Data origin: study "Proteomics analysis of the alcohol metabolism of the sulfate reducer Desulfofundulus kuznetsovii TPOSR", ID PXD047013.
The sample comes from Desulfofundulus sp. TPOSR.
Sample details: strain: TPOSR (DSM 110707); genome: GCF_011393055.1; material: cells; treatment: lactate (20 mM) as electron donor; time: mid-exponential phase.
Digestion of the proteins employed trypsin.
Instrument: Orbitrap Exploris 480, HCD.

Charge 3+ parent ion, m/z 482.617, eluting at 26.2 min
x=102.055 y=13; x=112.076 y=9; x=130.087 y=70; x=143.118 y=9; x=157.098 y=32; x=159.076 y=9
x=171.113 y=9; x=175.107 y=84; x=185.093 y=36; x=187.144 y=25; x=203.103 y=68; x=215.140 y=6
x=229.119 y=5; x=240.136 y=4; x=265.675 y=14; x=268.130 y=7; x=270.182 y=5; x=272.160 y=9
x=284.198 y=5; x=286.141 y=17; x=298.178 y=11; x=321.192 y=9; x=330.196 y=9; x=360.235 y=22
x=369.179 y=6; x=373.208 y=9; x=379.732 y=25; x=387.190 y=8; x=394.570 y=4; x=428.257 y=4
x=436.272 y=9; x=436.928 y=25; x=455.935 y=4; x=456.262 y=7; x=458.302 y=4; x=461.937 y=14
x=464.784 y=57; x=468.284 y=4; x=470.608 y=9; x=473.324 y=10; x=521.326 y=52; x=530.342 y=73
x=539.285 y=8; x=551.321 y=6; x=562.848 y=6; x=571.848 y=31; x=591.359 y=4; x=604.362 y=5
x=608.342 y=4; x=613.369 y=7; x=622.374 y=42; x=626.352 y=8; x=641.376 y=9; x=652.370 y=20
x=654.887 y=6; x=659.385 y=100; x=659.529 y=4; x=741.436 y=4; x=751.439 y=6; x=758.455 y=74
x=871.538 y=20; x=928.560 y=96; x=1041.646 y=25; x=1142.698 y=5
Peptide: TTTTIGLVEGLGKR (99%)
Molecular formula: C62H112N18O21 | Explained intensity: 77% | Bonds covered: 10 of 13 | Order taken from the database: G12-R14
Fragment annotation: 360.235 [y3], 473.324 [y4], 530.342 [y5], 265.675 [y5^2], 659.385 [y6], 330.196 [y6^2], 758.455 [y7], 379.732 [y7^2], 871.538 [y8], 436.272 [y8^2], 928.560 [y9], 464.784 [y9^2], 1041.646 [y10], 521.326 [y10^2], 1142.698 [y11], 571.848 [y11^2], 622.374 [y12^2], 203.103 [b2], 641.376 [y6-H2O], 321.192 [y6-H2O^2], 562.848 [y11-H2O^2], 613.369 [y12-H2O^2], 185.093 [b2-H2O], 286.141 [b3-H2O], 387.190 [b4-H2O], 175.107 [a2], 143.118 [internal IG-CO], 171.113 [internal IG], 187.144 [internal TI-CO], 215.140 [internal TI], 229.119 [internal VE], 270.182 [internal GLV], 272.160 [internal TIG], 284.198 [internal IGL], 373.208 [internal TTIG], 102.055 [immonium E]